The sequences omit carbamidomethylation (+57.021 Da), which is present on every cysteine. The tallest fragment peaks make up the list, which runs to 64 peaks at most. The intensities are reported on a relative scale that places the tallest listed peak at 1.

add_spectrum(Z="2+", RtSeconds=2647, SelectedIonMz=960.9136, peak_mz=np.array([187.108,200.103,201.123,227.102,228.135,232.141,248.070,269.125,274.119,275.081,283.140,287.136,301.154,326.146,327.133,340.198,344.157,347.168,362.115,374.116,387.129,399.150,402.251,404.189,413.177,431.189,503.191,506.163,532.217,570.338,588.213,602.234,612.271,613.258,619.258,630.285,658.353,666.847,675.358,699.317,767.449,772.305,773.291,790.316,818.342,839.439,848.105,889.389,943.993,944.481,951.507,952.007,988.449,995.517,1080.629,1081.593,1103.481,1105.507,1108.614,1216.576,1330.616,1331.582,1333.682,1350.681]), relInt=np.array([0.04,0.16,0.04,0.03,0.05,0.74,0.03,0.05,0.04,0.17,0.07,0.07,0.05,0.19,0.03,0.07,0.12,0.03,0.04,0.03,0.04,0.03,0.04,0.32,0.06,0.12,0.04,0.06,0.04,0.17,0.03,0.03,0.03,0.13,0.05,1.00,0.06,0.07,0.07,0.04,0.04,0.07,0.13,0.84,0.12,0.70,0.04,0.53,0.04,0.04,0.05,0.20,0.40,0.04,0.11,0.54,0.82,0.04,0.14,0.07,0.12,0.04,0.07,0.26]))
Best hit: (carb)-GVSGSCNIDVVCPEGDGR
Confidence in the match: probable, 90%
Lower-ranked matches: n/a
Modified residues: carbamylation on the N-terminus; Calculated monoisotopic mass: 1919.8102 Da; Precursor mass error: +1.3 ppm; Intensity explained: 65%; Bond coverage: 13 of 17; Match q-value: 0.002; Neutral mass: 1919.813 Da; Residues the ladder does not order: G1-V2, N7-I8, P13-E14, G17-R18
Fragment ions: y6 = 630.285, y7 = 790.316, y10 = 1103.481, y2 = 232.141, y8 = 889.389, y9 = 988.449, y4 = 404.189, b4-H2O = 326.146, internal CN = 275.081, b2 = 200.103, y6-NH3 = 613.258, y7-NH3 = 773.291, b8 = 818.342, b4 = 344.157, y12 = 1330.616, b5 = 431.189, b3 = 287.136, y7-H2O = 772.305, b5-H2O = 413.177, b3-H2O = 269.125, internal NI = 228.135, internal SCN = 362.115, internal CNID = 503.191, internal VS = 187.108, internal PEGD = 399.150, y6-H2O = 612.271, internal SC = 248.070, internal PE = 227.102, y3 = 347.168

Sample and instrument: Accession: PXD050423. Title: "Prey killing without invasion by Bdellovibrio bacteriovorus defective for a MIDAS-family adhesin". Digestion of the proteins employed trypsin. Precursors were fragmented using HCD; instrument: Q Exactive.